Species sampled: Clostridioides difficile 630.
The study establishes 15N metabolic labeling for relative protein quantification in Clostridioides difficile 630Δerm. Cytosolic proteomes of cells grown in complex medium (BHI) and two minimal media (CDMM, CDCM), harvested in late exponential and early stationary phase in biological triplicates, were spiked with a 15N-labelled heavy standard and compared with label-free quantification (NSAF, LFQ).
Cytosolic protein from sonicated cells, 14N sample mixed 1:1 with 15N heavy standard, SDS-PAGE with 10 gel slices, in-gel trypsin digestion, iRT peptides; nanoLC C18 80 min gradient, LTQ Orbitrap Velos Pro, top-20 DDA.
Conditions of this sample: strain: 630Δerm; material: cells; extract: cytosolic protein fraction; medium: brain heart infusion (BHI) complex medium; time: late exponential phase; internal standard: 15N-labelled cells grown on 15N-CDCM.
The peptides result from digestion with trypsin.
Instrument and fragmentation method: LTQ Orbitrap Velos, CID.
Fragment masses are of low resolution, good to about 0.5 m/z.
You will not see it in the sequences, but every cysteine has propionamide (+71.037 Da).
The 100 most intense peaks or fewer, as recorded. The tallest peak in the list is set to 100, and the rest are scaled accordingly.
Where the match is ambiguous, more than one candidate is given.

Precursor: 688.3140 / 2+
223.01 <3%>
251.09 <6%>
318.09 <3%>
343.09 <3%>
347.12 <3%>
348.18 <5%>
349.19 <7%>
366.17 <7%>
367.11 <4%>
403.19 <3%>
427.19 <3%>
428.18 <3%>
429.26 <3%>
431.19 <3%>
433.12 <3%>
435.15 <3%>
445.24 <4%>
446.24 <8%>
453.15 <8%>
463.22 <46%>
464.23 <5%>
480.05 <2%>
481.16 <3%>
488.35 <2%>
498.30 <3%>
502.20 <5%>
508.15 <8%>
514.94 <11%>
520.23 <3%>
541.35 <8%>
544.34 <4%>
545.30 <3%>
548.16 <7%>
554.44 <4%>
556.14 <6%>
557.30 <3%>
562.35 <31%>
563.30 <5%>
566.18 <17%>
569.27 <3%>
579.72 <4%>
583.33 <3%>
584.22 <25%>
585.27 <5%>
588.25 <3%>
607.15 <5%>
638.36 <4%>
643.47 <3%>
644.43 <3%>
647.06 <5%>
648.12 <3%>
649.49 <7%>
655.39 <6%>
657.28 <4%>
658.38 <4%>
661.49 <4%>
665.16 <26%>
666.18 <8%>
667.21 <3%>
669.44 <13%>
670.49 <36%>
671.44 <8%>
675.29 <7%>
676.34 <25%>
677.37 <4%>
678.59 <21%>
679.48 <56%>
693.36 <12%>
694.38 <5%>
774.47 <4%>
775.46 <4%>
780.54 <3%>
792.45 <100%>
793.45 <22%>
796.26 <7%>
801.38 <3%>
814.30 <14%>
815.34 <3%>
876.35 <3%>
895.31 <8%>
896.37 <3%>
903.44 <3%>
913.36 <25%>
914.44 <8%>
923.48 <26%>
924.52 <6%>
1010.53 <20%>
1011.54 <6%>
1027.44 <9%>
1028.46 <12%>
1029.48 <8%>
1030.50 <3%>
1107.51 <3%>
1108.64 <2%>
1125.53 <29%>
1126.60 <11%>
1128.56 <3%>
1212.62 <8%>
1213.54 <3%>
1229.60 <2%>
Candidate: YSDSMVMVNTTK
Confidence: confident, 99%
Chemical formula: C57H94N14O21S2; Share of listed intensity explained: 65%; Cleavages seen: 11 of 11; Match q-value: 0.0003; Organism: Clostridioides difficile; Precursor neutral mass: 1374.613 Da
Annotated peaks:
b(2): 251.09
b(3)-H2O: 348.18
y(3): 349.19
b(3): 366.17
b(4)-H2O: 435.15
y(4)-H2O: 445.24
y(4)-NH3: 446.24
b(4): 453.15
y(4): 463.22
y(4) 13C: 464.23
y(5)-H2O: 544.34
a(5): 556.14
y(5): 562.35
b(5)-H2O: 566.18
b(5): 584.22
b(5) 13C: 585.27
y(6)-NH3: 676.34
y(6)-NH3 13C: 677.37
p-H2O++: 679.48
y(6): 693.36
y(6) 13C: 694.38
y(7)-H2O: 774.47
y(7): 792.45
y(7) 13C: 793.45
b(7)-H2O: 796.26
b(7): 814.30
b(7) 13C: 815.34
b(8)-H2O: 895.31
b(8)-H2O 13C: 896.37
b(8): 913.36
b(8) 13C: 914.44
y(8): 923.48
y(8) 13C: 924.52
y(9): 1010.53
y(9) 13C: 1011.54
b(9): 1027.44
y(10)-H2O: 1107.51
y(10)-H2O 13C: 1108.64
y(10): 1125.53
y(10) 13C: 1126.60
b(10): 1128.56
y(11): 1212.62
y(11) 13C: 1213.54
b(11): 1229.60